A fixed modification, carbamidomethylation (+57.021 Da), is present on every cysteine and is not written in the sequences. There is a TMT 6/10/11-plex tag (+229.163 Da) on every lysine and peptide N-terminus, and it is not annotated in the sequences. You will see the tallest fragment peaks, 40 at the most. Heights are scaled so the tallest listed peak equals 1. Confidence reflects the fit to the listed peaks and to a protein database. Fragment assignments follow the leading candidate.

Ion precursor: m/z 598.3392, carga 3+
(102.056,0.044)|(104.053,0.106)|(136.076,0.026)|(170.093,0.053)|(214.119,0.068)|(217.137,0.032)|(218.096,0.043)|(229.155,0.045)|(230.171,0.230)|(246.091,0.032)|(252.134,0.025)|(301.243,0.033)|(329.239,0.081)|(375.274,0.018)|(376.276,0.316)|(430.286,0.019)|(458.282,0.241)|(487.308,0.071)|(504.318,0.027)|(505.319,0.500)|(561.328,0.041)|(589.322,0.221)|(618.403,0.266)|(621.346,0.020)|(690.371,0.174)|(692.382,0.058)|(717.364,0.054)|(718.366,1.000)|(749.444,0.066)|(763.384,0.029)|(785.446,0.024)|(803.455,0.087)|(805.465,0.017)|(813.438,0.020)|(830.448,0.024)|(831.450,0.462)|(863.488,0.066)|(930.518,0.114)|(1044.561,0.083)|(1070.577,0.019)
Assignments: 102.06 = E immonium | 104.05 = M immonium | 214.12 = int VN | 218.10 = int NM-CO | 230.17 = cleaved tag | 246.09 = int NM | 301.24 = a1 | 329.24 = b1 | 376.28 = y1 | 430.29 = a2 | 458.28 = b2 | 487.31 = y2-H2O | 505.32 = y2 | 561.33 = a3 | 589.32 = b3 | 618.40 = y3 | 690.37 = a4 | 718.37 = b4 | 749.44 = y4 | 803.46 = a5 | 813.44 = b5-H2O | 831.45 = b5 | 863.49 = y5 | 930.52 = b6 | 1044.56 = b7
Likeliest peptide: VEMEIVNMLEK
Confidence in the match: 99%
Modified residues: only the fixed ones; Calculated mass: 1791.9880 Da; Matched intensity: 90%; Cleavages seen: 10 of 10

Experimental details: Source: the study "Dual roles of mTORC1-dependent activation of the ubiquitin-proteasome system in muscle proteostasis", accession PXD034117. organism=Mus musculus. Sample details: material: skeletal muscle. Cleavage enzyme: trypsin. The data come from Q Exactive HF.